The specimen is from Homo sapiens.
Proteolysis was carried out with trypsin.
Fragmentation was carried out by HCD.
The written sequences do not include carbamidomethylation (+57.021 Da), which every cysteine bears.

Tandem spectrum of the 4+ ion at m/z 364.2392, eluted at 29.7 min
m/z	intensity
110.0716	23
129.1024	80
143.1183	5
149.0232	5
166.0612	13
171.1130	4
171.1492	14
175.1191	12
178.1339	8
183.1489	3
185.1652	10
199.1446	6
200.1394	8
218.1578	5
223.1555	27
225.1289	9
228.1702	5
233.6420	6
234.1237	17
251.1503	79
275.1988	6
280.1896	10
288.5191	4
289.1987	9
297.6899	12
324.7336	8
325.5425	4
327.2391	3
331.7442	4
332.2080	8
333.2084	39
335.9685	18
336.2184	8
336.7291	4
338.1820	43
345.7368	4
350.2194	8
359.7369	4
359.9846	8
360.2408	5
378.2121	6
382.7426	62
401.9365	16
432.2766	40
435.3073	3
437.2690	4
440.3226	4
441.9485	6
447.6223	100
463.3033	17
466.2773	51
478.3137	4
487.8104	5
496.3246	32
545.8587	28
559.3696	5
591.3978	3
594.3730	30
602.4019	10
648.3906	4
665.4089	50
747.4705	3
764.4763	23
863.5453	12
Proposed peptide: LHIVKVVAKKYR
Estimated probability: 0.99
Formula: C69H120N20O14
Calculated mass: 1452.9293 Da
Mass error: -1.1 ppm
Matched intensity: 79%
Backbone bonds with an ion: 11 of 11
Ions assigned: imm H at 110.0716 | internal-VA-28 at 143.1183 | internal-VA at 171.1130 | internal-VV-28 at 171.1492 | y_1 at 175.1191 | internal-VV at 199.1446 | internal-AK at 200.1394 | a_2 at 223.1555 | y_3-17^2 at 225.1289 | internal-VK at 228.1702 | y_3^2 at 233.6420 | b_2 at 251.1503 | y_7^3 at 288.5191 | y_4^2 at 297.6899 | internal-VKV at 327.2391 | y_5^2 at 333.2084 | y_11^4 at 335.9685 | y_11^4 M+1 at 336.2184 | b_6-18^2 at 336.7291 | y_2 at 338.1820 | b_6^2 at 345.7368 | internal-HIV at 350.2194 | prec-18^4 at 359.7369 | prec-17^4 at 359.9846 | y_6^2 at 382.7426 | y_10^3 at 401.9365 | y_7^2 at 432.2766 | a_4 at 435.3073 | internal-IVKV at 440.3226 | y_11^3 at 447.6223 | b_4 at 463.3033 | y_3 at 466.2773 | internal-HIVK at 478.3137 | y_8-17^2 at 487.8104 | y_8^2 at 496.3246 | y_9^2 at 545.8587 | b_5 at 591.3978 | y_4 at 594.3730 | y_10^2 at 602.4019 | y_5 at 665.4089 | y_6 at 764.4763 | y_7 at 863.5453